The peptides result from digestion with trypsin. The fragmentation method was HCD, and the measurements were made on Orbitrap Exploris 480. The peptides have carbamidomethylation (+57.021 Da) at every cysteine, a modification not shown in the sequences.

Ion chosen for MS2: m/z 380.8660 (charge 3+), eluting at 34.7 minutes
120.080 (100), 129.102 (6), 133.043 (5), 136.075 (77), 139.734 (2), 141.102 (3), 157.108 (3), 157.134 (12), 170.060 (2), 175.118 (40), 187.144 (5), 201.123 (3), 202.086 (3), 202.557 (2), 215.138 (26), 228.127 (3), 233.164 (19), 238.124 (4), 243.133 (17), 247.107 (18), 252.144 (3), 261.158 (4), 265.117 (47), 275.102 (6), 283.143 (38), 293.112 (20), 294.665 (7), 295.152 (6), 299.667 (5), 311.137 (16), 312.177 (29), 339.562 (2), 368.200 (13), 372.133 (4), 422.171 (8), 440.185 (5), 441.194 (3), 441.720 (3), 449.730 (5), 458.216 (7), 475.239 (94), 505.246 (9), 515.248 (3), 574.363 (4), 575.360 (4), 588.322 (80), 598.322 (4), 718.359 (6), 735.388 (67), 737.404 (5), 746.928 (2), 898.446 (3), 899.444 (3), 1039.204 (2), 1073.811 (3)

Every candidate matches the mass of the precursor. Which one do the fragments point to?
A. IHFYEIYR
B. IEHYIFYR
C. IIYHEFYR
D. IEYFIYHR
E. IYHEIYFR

D
Matched ions (b and y): 1 for A, 5 for B, 2 for C, 11 for D and 3 for E.

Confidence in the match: secure, 99%
Ion assignments: 120.08 = imm. F, 136.08 = imm. Y, 157.11 = y1-H2O+, 175.12 = y1+, 215.14 = a2+, 233.16 = int FI-CO, 238.12 = y3++, 243.13 = b2+, 261.16 = int FI, 265.12 = int EY-CO, 275.10 = int EY-H2O, 283.14 = int YF-CO, 293.11 = int EY, 294.67 = y4++, 295.15 = y2-NH3+, 311.14 = int YF, 312.18 = y2+, 368.20 = y5++, 449.73 = y6++, 458.22 = y3-NH3+, 475.24 = y3+, 505.25 = y7-H2O++, 588.32 = y4+, 718.36 = y5-NH3+, 735.39 = y5+, 898.45 = y6+, 899.44 = y6+ M+1